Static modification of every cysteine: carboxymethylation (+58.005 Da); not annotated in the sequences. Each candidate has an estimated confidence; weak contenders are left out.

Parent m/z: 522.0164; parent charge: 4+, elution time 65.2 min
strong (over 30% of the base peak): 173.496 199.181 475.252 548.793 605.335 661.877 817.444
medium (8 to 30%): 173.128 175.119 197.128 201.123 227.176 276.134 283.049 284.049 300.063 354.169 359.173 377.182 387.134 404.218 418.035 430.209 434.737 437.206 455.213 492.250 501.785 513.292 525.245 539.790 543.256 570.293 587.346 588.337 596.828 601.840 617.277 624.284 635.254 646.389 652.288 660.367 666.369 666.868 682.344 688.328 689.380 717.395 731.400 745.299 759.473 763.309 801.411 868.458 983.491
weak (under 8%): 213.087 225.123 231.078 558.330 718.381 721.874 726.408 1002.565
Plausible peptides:
1) QFTPCQLLIDHASSPNKK, 99%
Modifications: only the fixed ones | Calculated mass: 2084.0361 Da | Error: +0.2 ppm | Intensity explained: 48% | Bonds covered: 10 of 17 | Measured neutral mass: 2084.036 Da
Fragment assignments: 199.181 LL-28 internal, 227.176 LL internal, 276.134 b2, 359.173 b3-18, 377.182 b3, 387.134 PCQ internal, 434.737 y8^2, 492.250 y9^2, 539.790 y10-18^2, 548.793 y10^2, 570.293 y15^3, 596.828 y11-17^2, 605.335 y11^2, 635.254 b5, 660.367 y6, 661.877 y12^2, 717.395 y13-17^2, 731.400 y7, 745.299 b6-18, 763.309 b6, 868.458 y8, 983.491 y9

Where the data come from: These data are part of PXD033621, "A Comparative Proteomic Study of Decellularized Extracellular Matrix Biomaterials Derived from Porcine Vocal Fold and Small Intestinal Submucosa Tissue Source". Sample species: Sus scrofa. Conditions of this sample: material: vocal fold; treatment: native (not decellularized). Cleaved with trypsin. The data come from Orbitrap Fusion.